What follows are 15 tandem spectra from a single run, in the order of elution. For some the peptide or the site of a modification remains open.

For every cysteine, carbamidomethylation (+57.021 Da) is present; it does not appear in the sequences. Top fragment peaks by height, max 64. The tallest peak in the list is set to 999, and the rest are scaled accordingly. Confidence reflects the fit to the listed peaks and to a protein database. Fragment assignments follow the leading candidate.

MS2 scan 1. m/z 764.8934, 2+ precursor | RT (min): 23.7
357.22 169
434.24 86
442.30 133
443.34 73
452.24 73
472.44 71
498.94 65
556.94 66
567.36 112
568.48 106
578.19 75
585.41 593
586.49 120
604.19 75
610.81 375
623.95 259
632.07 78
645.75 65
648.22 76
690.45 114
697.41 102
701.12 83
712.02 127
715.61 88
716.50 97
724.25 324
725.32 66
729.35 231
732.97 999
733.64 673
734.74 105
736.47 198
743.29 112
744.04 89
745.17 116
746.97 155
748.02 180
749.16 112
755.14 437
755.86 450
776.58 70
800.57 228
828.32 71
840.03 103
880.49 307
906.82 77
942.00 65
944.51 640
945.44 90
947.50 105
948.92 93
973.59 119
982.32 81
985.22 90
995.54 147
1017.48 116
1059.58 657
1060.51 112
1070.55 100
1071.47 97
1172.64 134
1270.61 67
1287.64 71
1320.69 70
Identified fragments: 442.30 [y4+], 800.57 [y7+], 944.51 [y9+], 1059.58 [y10+], 1172.64 [y11+], 1287.64 [y12+], 701.12 [y13++], 357.22 [b3+], 585.41 [b5+], 729.35 [b7+], 973.59 [b9+], 1270.61 [y12-NH3+], 452.24 [b4-H2O+], 567.36 [b5-H2O+], 1070.55 [b10-NH3+], 755.86 [prec-H2O++], 586.49 [b5+ M+1], 945.44 [y9+ M+1], 1060.51 [y10+ M+1]
Assignment: KLDIN(deam)GSPM(ox)NPVAR
Estimated confidence: secure, 99%
Alternatives: nothing close

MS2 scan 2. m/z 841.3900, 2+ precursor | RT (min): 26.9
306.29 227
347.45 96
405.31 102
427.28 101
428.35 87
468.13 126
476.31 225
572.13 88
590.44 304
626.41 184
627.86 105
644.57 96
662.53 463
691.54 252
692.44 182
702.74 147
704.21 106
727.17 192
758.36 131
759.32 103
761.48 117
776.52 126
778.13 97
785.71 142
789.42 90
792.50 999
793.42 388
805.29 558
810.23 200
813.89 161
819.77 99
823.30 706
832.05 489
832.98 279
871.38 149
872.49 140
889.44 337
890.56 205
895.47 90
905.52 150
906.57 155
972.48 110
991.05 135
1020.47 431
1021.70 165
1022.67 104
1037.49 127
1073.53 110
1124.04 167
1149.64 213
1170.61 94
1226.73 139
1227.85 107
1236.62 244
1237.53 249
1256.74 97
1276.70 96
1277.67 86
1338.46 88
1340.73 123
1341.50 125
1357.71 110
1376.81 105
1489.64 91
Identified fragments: 306.29 [y2+], 405.31 [y3+], 476.31 [y4+], 590.44 [y5+], 691.54 [y6+], 792.50 [y7+], 905.52 [y8+], 1020.47 [y9+], 1149.64 [y10+], 1236.62 [y11+], 889.44 [b8+], 1276.70 [b12+], 427.28 [b4-H2O+], 758.36 [b7-H2O+], 871.38 [b8-H2O+], 972.48 [b9-H2O+], 1073.53 [b10-H2O+], 1357.71 [b13-H2O+], 1489.64 [b14-NH3+], 776.52 [y14++ or b7+], 832.05 [prec-H2O++], 793.42 [y7+ M+1], 890.56 [b8+ M+1], 1277.67 [b12+ M+1]
Assignment: EDVTSEDITTNAVMR via the M+1 peak
Estimated confidence: secure, 99%
Alternatives: nothing close

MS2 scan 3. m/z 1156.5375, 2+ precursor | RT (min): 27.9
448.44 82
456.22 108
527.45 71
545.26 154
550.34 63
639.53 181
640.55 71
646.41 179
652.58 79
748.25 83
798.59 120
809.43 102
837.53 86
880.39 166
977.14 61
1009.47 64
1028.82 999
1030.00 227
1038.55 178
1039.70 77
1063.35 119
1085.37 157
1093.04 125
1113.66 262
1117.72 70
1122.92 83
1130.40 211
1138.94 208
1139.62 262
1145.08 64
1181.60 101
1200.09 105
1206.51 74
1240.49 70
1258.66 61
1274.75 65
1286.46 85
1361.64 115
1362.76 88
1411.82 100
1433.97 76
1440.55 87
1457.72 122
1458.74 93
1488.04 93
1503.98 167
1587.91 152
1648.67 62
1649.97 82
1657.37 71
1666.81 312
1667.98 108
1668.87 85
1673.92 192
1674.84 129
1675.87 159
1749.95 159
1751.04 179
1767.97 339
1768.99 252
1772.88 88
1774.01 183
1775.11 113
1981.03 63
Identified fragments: 448.44 [y4+], 545.26 [y5+], 646.41 [y6+], 809.43 [y7+], 880.39 [y8+], 1038.55 [y10+], 1139.62 [y11+], 1286.46 [y12+], 1457.72 [y14+], 1673.92 [y16+], 1772.88 [y17+], 1028.82 [y20++], 639.53 [b7+], 1274.75 [b13+], 1361.64 [b14+], 1503.98 [b16+], 1666.81 [b17+], 1767.97 [b18+], 527.45 [y5-H2O+], 1009.47 [b11-NH3+], 1648.67 [b17-H2O+], 1649.97 [b17-NH3+], 1749.95 [b18-H2O+], 837.53 [b9-H2O+ or y16++], 640.55 [b7+ M+1], 1039.70 [y10+ M+1], 1362.76 [b14+ M+1], 1458.74 [y14+ M+1], 1667.98 [b17+ M+1], 1674.84 [y16+ M+1], 1751.04 [b18-H2O+ M+1], 1768.99 [b18+ M+1]
Assignment: GAQPSVVSEGNFTSAAYTPN(deam)GEK
Estimated confidence: probable, 90%
Alternatives: nothing close

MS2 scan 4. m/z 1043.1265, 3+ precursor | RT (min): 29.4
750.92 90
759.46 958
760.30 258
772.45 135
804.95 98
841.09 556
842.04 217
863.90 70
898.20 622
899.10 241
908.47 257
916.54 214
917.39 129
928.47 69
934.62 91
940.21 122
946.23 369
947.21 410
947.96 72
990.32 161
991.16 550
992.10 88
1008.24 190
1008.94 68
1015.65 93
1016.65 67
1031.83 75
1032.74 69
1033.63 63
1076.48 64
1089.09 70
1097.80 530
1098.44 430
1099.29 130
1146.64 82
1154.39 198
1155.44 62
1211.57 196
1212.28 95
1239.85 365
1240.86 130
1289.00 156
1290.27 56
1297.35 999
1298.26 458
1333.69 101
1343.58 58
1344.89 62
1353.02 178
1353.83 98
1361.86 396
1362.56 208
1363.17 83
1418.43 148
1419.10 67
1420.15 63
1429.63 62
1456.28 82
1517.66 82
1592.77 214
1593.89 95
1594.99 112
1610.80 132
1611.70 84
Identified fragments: 772.45 [y6+], 928.47 [y8+], 1146.64 [y10+], 1517.66 [y13+], 759.46 [y13++], 841.09 [y14++], 898.20 [y15++], 947.21 [y16++], 991.16 [y17++], 1097.80 [y19++], 1154.39 [y20++], 1239.85 [y22++], 1297.35 [y23++], 1361.86 [y24++], 1418.43 [y25++], 946.23 [y25+++], 1333.69 [b12+], 1610.80 [b14+], 1429.63 [b13-H2O+], 1592.77 [b14-H2O+], 1593.89 [b14-H2O+ M+1], 1611.70 [b14+ M+1]
Assignment: EYLEN(deam)GNIVNSVNYPNCSMGVCNSVHR
Estimated confidence: uncertain, 40%
Alternatives: EYLENGN(deam)IVNSVNYPNCSMGVCNSVHR - outside chance, 30%; EYLENGNIVN(deam)SVNYPNCSMGVCNSVHR - outside chance, 5%; EYLENGNIVNSVN(deam)YPNCSMGVCNSVHR - outside chance, 5%

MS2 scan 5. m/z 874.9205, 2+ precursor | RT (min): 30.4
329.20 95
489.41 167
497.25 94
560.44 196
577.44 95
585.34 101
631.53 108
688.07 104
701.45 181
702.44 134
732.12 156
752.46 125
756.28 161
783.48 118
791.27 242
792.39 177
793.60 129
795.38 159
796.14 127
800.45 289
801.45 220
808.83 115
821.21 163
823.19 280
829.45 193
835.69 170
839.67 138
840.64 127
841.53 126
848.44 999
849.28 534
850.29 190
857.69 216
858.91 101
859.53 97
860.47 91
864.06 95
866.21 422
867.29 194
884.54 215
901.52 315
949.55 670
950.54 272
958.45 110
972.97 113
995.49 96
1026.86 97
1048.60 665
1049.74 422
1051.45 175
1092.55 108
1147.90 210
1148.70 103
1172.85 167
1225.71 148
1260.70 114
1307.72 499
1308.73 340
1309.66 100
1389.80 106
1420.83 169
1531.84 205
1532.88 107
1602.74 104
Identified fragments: 489.41 [y5+], 560.44 [y6+], 631.53 [y7+], 848.44 [y9+], 949.55 [y10+], 1048.60 [y11+], 1307.72 [y13+], 1420.83 [y14+], 329.20 [b3+], 701.45 [b6+], 800.45 [b7+], 901.52 [b8+], 958.45 [b9+], 1260.70 [b12+], 1389.80 [b13+], 1531.84 [b15+], 1602.74 [b16+], 585.34 [b5-NH3+], 783.48 [b7-NH3+], 884.54 [b8-NH3+], 866.21 [prec-H2O++], 849.28 [y9+ M+1], 950.54 [y10+ M+1], 1049.74 [y11+ M+1], 1308.73 [y13+ M+1], 1532.88 [b15+ M+1]
Assignment: NDVICVVTGCAAQ(deam)AAAK
Estimated confidence: secure, 98%
Alternatives: nothing close

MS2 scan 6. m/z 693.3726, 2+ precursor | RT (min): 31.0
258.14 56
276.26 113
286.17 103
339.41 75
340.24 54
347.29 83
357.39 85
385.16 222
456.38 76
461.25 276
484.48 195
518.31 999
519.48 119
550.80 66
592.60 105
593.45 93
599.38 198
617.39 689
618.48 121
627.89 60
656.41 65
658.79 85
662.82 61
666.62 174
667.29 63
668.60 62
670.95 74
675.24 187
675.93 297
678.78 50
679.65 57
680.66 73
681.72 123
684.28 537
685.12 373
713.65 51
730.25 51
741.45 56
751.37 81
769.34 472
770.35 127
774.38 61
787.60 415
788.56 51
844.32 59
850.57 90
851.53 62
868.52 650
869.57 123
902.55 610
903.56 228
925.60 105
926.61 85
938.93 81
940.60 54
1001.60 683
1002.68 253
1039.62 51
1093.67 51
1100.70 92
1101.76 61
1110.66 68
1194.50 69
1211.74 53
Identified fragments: 276.26 [y2+], 347.29 [y3+], 461.25 [y4+], 518.31 [y5+], 617.39 [y6+], 787.60 [y8+], 902.55 [y9+], 1001.60 [y10+], 1100.70 [y11+], 550.80 [y11++], 286.17 [b3+], 385.16 [b4+], 484.48 [b5+], 599.38 [b6+], 656.41 [b7+], 769.34 [b8+], 868.52 [b9+], 925.60 [b10+], 1039.62 [b11+], 1110.66 [b12+], 1211.74 [b13+], 751.37 [b8-H2O+], 850.57 [b9-H2O+], 1093.67 [b12-NH3+], 456.38 [a5+], 741.45 [a8+], 684.28 [prec-H2O++], 519.48 [y5+ M+1], 618.48 [y6+ M+1], 770.35 [b8+ M+1], 788.56 [y8+ M+1], 869.57 [b9+ M+1], 903.56 [y9+ M+1], 1002.68 [y10+ M+1], 1101.76 [y11+ M+1]
Assignment: N(deam)GLVVDGIVGNATR
Estimated confidence: secure, 98%
Alternatives: nothing close

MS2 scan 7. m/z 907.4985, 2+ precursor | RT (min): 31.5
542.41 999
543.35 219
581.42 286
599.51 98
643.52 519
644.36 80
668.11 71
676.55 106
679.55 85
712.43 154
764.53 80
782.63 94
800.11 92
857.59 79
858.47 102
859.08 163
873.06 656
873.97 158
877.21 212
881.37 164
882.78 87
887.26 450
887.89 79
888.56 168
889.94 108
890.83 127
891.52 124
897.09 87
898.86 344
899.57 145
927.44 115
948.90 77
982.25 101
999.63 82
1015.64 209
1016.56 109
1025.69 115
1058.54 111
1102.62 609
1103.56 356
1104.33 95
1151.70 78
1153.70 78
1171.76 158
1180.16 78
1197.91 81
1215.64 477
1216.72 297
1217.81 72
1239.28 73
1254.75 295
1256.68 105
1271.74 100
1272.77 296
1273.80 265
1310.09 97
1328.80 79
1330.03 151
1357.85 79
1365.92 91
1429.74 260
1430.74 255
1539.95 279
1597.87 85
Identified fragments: 542.41 [y6+], 643.52 [y7+], 887.26 [y9+], 1015.64 [y10+], 1102.62 [y11+], 1215.64 [y12+], 1328.80 [y13+], 1429.74 [y14+], 599.51 [b6+], 712.43 [b7+], 927.44 [b9+], 1171.76 [b11+], 1272.77 [b12+], 1539.95 [b15+], 581.42 [b6-H2O+], 1025.69 [b10-NH3+], 1153.70 [b11-H2O+], 1254.75 [b12-H2O+], 898.86 [prec-H2O++], 543.35 [y6+ M+1], 644.36 [y7+ M+1], 1016.56 [y10+ M+1], 1103.56 [y11+ M+1], 1216.72 [y12+ M+1], 1273.80 [b12+ M+1], 1430.74 [y14+ M+1]
Assignment: ITGITILSQN(deam)ETPGLGAK
Estimated confidence: secure, 98%
Alternatives: nothing close

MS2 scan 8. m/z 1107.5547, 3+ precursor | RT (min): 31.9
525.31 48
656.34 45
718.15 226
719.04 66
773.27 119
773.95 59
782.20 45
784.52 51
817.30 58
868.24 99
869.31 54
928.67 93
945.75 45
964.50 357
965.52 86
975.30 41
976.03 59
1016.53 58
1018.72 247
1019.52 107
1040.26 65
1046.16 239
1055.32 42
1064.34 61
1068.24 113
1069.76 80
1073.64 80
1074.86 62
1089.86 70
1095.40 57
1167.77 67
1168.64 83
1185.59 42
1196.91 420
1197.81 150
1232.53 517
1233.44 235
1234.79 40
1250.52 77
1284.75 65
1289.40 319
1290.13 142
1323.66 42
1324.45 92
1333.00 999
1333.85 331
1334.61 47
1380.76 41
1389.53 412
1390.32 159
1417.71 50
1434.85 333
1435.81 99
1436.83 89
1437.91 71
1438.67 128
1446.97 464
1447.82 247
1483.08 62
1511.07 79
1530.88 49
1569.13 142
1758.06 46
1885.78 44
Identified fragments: 1016.53 [y9+], 1073.64 [y10+], 1434.85 [y13+], 718.15 [y13++], 868.24 [y16++], 975.30 [y18++], 1018.72 [y19++], 1068.24 [y20++], 1196.91 [y23++], 1232.53 [y24++], 1289.40 [y25++], 1333.00 [y26++], 1389.53 [y27++], 1446.97 [y28++], 1511.07 [y30++], 1046.16 [y31+++], 1069.76 [y32+++], 656.34 [b7+], 928.67 [b10+], 1185.59 [b13+], 1284.75 [b14+], 1758.06 [b19+], 1885.78 [b20+], 1438.67 [b29++], 1417.71 [y13-NH3+], 1323.66 [y26-H2O++], 525.31 [b6-H2O+], 784.52 [b17-H2O++], 1435.81 [y13+ M+1]
Assignment: LADGADLSNAGEAVSTITAQPTYGGYHTIALNK via the M+1 peak
Estimated confidence: probable, 90%
Alternatives: LADGADLSNAGEAVSTITAQ(deam)PTYGGYHTIALNK - outside chance, 10%

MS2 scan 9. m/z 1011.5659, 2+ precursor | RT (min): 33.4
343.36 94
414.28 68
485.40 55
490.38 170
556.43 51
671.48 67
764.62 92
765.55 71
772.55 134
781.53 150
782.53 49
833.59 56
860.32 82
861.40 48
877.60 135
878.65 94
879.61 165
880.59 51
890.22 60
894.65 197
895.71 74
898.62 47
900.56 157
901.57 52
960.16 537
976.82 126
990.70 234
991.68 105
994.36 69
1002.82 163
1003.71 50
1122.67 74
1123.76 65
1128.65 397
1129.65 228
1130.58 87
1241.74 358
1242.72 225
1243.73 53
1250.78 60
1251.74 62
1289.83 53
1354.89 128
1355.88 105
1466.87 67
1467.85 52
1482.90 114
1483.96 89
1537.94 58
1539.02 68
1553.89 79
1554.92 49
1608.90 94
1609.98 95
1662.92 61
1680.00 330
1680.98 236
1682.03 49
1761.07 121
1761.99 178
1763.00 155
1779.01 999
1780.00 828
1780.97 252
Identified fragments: 343.36 [y3+], 414.28 [y4+], 485.40 [y5+], 556.43 [y6+], 671.48 [y7+], 772.55 [y8+], 900.56 [y9+], 1128.65 [y11+], 1241.74 [y12+], 1354.89 [y13+], 1482.90 [y14+], 1553.89 [y15+], 898.62 [y17++], 781.53 [b7+], 894.65 [b8+], 1122.67 [b10+], 1250.78 [b11+], 1466.87 [b13+], 1537.94 [b14+], 1608.90 [b15+], 1680.00 [b16+], 1779.01 [b17+], 764.62 [b7-NH3+], 877.60 [b8-NH3+], 990.70 [b9-NH3+], 1662.92 [b16-NH3+], 1761.07 [b17-H2O+], 1761.99 [b17-NH3+], 1002.82 [prec-H2O++], 782.53 [b7+ M+1], 878.65 [b8-NH3+ M+1], 895.71 [b8+ M+1], 901.57 [y9+ M+1], 991.68 [b9-NH3+ M+1], 1123.76 [b10+ M+1], 1129.65 [y11+ M+1], 1242.72 [y12+ M+1], 1355.88 [y13+ M+1], 1467.85 [b13+ M+1], 1483.96 [y14+ M+1], 1539.02 [b14+ M+1], 1554.92 [y15+ M+1], 1609.98 [b15+ M+1], 1680.98 [b16+ M+1], 1763.00 [b17-NH3+ M+1], 1780.00 [b17+ M+1]
Assignment: LLNQAQLLLDQTN(deam)AAAVPK
Estimated confidence: secure, 98%
Alternatives: nothing close

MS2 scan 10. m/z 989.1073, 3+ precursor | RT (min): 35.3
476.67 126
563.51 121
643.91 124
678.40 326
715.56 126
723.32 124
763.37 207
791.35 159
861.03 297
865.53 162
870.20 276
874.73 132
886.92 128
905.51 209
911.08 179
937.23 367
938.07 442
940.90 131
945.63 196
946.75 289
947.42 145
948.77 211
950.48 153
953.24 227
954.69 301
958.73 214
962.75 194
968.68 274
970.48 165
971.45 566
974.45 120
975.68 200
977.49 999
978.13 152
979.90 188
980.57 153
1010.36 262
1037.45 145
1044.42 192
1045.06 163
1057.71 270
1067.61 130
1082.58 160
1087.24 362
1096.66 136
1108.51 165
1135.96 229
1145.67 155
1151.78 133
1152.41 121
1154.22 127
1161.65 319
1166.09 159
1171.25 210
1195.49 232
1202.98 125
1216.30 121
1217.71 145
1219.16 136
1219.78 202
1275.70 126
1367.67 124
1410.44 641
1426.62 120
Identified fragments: 678.40 [y6+], 791.35 [y7+], 938.07 [y8+], 1082.58 [y10+], 1426.62 [y13+], 1044.42 [y20++], 1161.65 [y22++], 1275.70 [y24++], 1195.49 [b12+], 1410.44 [b15+ or b28++]
Assignment: GGDVSVEAYTDTASGEMVNSGFLN(deam)GMEVK
Estimated confidence: favoured, 75%
Alternatives: nothing close

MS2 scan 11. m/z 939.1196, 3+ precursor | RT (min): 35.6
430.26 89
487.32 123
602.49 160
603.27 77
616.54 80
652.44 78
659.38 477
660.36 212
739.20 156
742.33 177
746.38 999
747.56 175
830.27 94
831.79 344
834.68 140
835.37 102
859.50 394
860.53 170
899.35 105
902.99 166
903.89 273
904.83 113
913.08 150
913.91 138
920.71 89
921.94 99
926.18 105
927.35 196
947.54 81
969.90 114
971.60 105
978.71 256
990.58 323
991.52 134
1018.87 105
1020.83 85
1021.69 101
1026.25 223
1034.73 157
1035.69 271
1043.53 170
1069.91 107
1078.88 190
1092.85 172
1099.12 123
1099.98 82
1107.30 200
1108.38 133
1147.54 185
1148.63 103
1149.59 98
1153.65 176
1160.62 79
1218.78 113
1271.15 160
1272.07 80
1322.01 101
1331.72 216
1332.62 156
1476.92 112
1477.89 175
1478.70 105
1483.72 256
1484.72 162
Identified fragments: 487.32 [y5+], 602.49 [y6+], 659.38 [y7+], 746.38 [y8+], 859.50 [y9+], 990.58 [y10+], 1153.65 [y11+], 1483.72 [y15+], 742.33 [y15++], 834.68 [y17++], 1043.53 [y21++], 947.54 [b8+], 1147.54 [b10+], 1331.72 [b12+], 831.79 [b16++], 913.08 [b17++], 978.71 [b18++], 1078.88 [b20++], 1107.30 [b21++], 1271.15 [b25++], 1026.25 [b19-H2O++], 430.26 [y4+ or y9++], 660.36 [y7+ M+1], 747.56 [y8+ M+1], 860.53 [y9+ M+1], 991.52 [y10+ M+1], 1148.63 [b10+ M+1], 1332.62 [b12+ M+1], 1484.72 [y15+ M+1]
Assignment: IDKEGWFAAEAIGGTDYMLSGN(deam)GGVVR via the M+1 peak
Estimated confidence: probable, 90%
Alternatives: nothing close

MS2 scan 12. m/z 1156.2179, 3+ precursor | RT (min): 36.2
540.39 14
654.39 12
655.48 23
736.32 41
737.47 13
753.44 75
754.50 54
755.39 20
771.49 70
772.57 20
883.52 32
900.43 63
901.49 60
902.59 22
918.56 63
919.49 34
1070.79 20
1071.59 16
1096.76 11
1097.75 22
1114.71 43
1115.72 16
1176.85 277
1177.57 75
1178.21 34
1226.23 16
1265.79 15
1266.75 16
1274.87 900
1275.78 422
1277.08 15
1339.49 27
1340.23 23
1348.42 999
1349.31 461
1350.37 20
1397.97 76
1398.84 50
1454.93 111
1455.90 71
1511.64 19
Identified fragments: 1070.79 [y20++], 1176.85 [y22++], 1274.87 [y24++], 1348.42 [y25++], 1397.97 [y26++], 1454.93 [y27++], 771.49 [b7+], 918.56 [b8+], 1114.71 [b10+], 655.48 [b6-NH3+], 753.44 [b7-H2O+], 900.43 [b8-H2O+], 1097.75 [b10-NH3+], 772.57 [b7+ M+1], 919.49 [b8+ M+1], 1115.72 [b10+ M+1]
Assignment: TVDELNVFPVPDGDTGTNMSLTFSHSVSELEK via the M+1 peak
Estimated confidence: probable, 85%
Alternatives: nothing close

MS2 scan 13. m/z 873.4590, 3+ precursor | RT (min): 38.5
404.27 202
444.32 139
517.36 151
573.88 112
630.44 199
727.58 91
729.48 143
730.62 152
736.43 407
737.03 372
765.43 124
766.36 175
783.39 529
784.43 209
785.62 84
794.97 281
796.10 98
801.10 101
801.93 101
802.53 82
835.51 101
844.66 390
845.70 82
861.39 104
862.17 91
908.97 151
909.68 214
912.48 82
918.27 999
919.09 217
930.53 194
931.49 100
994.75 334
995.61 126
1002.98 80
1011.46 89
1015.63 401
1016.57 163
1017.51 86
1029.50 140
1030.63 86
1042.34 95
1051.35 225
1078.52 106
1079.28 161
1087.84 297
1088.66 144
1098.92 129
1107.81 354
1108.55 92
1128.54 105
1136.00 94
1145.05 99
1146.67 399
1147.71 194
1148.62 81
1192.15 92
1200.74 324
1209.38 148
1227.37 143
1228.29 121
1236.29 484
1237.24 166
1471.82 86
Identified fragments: 404.27 [y4+], 517.36 [y5+], 630.44 [y6+], 729.48 [y7+], 1015.63 [y10+], 1146.67 [y11+], 573.88 [y11++], 794.97 [y15++], 844.66 [y16++], 918.27 [y17++], 1087.84 [y20++], 1209.38 [y22++], 444.32 [b4+], 783.39 [b7+], 930.53 [b8+], 1029.50 [b9+], 1471.82 [b13+], 736.43 [b13++], 994.75 [b18++], 1051.35 [b19++], 1107.81 [b20++], 1200.74 [b22++], 1236.29 [b23++], 835.51 [y16-H2O++], 765.43 [b7-H2O+], 766.36 [b7-NH3+], 912.48 [b8-H2O+], 727.58 [b13-H2O++], 1227.37 [b23-H2O++], 784.43 [b7+ M+1], 931.49 [b8+ M+1], 1016.57 [y10+ M+1], 1030.63 [b9+ M+1], 1147.71 [y11+ M+1]
Assignment: SIENPEIFVQTNVMGTQVLLDAAK via the M+1 peak
Estimated confidence: secure, 99%
Alternatives: nothing close

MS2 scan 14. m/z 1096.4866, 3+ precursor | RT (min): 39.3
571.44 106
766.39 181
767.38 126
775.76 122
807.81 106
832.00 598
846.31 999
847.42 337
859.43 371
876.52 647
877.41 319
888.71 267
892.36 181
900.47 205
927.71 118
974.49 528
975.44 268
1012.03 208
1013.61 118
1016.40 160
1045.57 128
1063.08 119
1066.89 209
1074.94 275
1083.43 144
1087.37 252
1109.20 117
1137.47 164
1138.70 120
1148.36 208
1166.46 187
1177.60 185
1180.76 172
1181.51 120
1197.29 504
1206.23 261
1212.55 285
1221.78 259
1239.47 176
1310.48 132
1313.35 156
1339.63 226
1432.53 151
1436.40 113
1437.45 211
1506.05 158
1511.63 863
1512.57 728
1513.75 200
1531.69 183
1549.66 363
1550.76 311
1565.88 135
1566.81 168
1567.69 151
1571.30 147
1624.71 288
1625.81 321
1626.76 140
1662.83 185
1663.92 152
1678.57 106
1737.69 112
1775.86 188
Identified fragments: 846.31 [y7+], 1137.47 [y9+], 1339.63 [y11+], 1511.63 [y13+], 1624.71 [y14+], 1737.69 [y15+], 876.52 [b8+], 1177.60 [b10+], 1549.66 [b14+], 1662.83 [b15+], 832.00 [b15++], 1775.86 [b16+], 888.71 [b16++], 1506.05 [b27++], 859.43 [b8-NH3+], 1045.57 [b9-NH3+], 1531.69 [b14-H2O+], 766.39 [b14-H2O++], 974.49 [y8+ or b18++], 847.42 [y7+ M+1], 877.41 [b8+ M+1], 1512.57 [y13+ M+1], 1550.76 [b14+ M+1], 1625.81 [y14+ M+1], 1663.92 [b15+ M+1]
Assignment: YDIDANAIWDDGSLIIN(deam)GTTYQPVDEEEE via the M+1 peak
Estimated confidence: favoured, 75%
Alternatives: YDIDANAIWDDGSLIINGTTYQ(deam)PVDEEEE via the M+1 peak - outside chance, 15%

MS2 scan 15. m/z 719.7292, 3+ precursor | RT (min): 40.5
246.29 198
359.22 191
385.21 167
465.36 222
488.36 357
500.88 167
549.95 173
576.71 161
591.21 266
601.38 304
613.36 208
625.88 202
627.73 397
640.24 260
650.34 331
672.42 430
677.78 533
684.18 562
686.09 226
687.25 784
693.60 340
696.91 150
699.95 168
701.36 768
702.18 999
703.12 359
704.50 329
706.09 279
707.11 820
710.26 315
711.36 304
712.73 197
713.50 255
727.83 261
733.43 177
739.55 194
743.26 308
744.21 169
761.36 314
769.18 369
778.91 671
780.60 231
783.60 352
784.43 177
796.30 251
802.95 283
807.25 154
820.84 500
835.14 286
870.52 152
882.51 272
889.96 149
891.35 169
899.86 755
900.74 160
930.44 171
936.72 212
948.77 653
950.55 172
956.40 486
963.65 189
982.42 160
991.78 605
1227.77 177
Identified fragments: 246.29 [y2+], 359.22 [y3+], 488.36 [y4+], 601.38 [y5+], 672.42 [y6+], 465.36 [y8++], 500.88 [y9++], 687.25 [y14++], 963.65 [y20++], 613.36 [b6+], 783.60 [b8+], 870.52 [b9+], 1227.77 [b14+], 835.14 [b18++], 899.86 [b19++], 956.40 [b20++], 991.78 [b21++], 743.26 [b16++ or y7+], 713.50 [prec-H2O+++], 784.43 [b8+ M+1]
Assignment: TEGLLVGISSGAAAWAAIELAR via the M+1 peak
Estimated confidence: secure, 99%
Alternatives: nothing close

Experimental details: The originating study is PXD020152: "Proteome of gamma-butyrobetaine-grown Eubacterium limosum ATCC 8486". The analysed material came from Eubacterium limosum. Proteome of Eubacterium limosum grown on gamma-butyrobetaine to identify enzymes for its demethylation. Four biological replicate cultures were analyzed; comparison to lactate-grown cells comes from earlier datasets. The sample: strain: ATCC 8486; genome: CP019962.1; material: cells; treatment: gamma-butyrobetaine as growth substrate; dose: 50 mM; medium: defined anaerobic low salt medium. The digest was prepared with trypsin. These spectra were measured on Orbitrap Fusion. Fragment m/z values are accurate only to about 0.5.